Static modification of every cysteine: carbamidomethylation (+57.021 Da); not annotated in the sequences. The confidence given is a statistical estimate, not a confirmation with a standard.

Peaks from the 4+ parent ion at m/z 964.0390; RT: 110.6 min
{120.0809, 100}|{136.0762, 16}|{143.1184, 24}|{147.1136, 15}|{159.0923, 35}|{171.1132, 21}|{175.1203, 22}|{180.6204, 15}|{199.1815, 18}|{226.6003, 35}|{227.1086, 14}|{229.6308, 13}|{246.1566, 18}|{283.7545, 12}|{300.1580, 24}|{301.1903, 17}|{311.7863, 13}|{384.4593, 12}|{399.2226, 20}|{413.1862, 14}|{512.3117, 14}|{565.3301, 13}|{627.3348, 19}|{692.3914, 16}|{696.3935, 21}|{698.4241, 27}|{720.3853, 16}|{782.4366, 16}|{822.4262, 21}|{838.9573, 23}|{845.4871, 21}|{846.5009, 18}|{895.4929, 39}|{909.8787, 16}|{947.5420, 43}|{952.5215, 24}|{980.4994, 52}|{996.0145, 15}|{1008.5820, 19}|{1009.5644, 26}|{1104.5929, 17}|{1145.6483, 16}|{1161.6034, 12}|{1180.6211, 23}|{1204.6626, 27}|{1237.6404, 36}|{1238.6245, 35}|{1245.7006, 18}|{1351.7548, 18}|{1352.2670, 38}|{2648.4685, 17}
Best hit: GIEVLDPWEIPFLNTLILLSSGAAVTWAHHAILAGK (prob. 90%)
Monoisotopic mass: 3852.0978 Da
Mass error: +7.5 ppm
Bond coverage: 11 of 35
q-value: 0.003
Measured neutral mass: 3852.127 Da
Explained peaks:
mz,ion
120.0809,imm(F)
143.1184,a2
147.1136,y1
159.0923,imm(W)
171.1132,b2
300.1580,b3
399.2226,b4
413.1862,internal PWE
512.3117,b5
627.3348,b6
838.9573,y17^2+
846.5009,y8
895.4929,y18^2+
1008.5820,y20^2+
1204.6626,y11

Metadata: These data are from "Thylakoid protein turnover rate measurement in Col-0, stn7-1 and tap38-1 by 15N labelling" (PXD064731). The sample originates from Arabidopsis thaliana. Thylakoid proteins reduced (TCEP), alkylated (iodoacetamide), trypsin in-solution digest, C18 desalting; nano-LC (Ultimate 3000, PepMap C18) on Orbitrap Exploris 240 with a long acetonitrile gradient; 15N metabolic labelling for turnover. Sample conditions: strain: Col-0; genotype: wild type; treatment: 15N metabolic labelling. Proteins were cut into peptides with trypsin. MS/MS on Orbitrap Exploris 240, fragmentation by HCD.